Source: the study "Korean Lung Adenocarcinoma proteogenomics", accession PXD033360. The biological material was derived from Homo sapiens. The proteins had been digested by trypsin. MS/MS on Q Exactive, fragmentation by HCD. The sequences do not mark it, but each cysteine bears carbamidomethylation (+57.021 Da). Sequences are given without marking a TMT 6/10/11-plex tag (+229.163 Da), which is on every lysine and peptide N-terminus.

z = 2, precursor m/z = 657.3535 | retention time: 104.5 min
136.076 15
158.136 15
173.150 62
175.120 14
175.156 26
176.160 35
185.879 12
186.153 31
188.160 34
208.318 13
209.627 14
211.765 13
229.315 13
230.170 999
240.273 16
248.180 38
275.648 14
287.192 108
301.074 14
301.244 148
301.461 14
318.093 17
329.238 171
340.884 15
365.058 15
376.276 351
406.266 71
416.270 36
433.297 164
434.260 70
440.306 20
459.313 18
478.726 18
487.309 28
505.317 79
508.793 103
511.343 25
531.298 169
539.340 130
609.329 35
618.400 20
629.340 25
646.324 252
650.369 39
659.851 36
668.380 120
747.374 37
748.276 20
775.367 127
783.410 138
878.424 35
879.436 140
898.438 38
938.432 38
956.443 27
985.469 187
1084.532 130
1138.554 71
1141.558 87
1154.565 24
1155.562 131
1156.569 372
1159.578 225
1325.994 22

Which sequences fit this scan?
VSDDEYK
Reliability: very high
Alternatives: n/a

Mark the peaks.
immonium Y = 136.076; cleaved tag = 230.170; a1 = 301.244; internal SDD = 318.093; b1 = 329.238; y1 = 376.276; b2 = 416.270; b3 = 531.298; y2 = 539.340; b4 = 646.324; y3-H2O = 650.369; y3 = 668.380; a5 = 747.374; b5 = 775.367; y4 = 783.410; y5 = 898.438; b6 = 938.432; y6 = 985.469